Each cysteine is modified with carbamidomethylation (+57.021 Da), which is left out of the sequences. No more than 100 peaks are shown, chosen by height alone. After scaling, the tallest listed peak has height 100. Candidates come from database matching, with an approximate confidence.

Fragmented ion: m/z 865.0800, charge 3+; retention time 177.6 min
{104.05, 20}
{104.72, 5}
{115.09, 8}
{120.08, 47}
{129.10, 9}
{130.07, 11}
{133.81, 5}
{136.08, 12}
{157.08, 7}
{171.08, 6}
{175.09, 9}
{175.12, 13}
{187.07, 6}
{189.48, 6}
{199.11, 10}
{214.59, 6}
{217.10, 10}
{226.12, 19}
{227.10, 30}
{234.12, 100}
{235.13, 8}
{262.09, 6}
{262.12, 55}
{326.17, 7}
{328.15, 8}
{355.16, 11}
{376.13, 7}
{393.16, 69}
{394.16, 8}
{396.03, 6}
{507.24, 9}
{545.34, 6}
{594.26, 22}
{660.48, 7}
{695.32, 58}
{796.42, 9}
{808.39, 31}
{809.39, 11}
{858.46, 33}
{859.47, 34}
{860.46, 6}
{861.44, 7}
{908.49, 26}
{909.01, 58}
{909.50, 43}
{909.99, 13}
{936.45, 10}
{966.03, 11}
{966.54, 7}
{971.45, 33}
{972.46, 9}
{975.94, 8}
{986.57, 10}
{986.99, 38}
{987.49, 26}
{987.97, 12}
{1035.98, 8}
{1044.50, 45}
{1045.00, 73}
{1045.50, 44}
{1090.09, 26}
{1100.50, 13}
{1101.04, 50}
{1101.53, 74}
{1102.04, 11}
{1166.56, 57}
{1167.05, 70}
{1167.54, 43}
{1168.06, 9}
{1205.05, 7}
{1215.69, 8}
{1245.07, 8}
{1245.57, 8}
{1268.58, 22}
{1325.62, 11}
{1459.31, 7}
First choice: NFMIDTYRLNPQEYLTSTACR (firm)
Modifications: only the fixed ones; Elemental formula: C112H173N31O36S2; Calculated monoisotopic mass: 2592.2101 Da; Mass error: +3.1 ppm; Intensity explained: 65%; Order not shown by the fragments: N1-F2, Y7-N10, P11-Q12, T18-C20
Marked peaks:
104.05  immonium M
120.08  immonium F
136.08  immonium Y
175.12  y1
226.12  int PQ
234.12  a2
235.13  a2 isotope
262.12  b2
355.16  int PQE
376.13  b3-NH3
393.16  b3
394.16  b3 isotope
507.24  y4
594.26  y5
695.32  y6
808.39  y7
809.39  y7 isotope
936.45  y15++
971.45  y8
972.46  y8 isotope
986.99  y16++
987.49  y16++ isotope
1035.98  y17-NH3++
1044.50  y17++
1045.00  y17++ isotope
1045.50  y17++ 2nd isotope
1100.50  y9
1101.04  y18++
1101.53  y18++ isotope
1102.04  y18++ 2nd isotope
1166.56  y19++
1167.05  y19++ isotope
1325.62  y11

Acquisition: Source organism: Homo sapiens. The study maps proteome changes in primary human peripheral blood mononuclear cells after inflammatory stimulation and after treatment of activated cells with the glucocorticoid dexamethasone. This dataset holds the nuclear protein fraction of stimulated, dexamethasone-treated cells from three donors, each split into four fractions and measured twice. Conditions of this sample: material: peripheral blood mononuclear cells; treatment: inflammatory stimulation plus dexamethasone; extract: nuclear proteins; method: Q Exactive LC-MS/MS. Protease: trypsin. Fragmentation was carried out by HCD.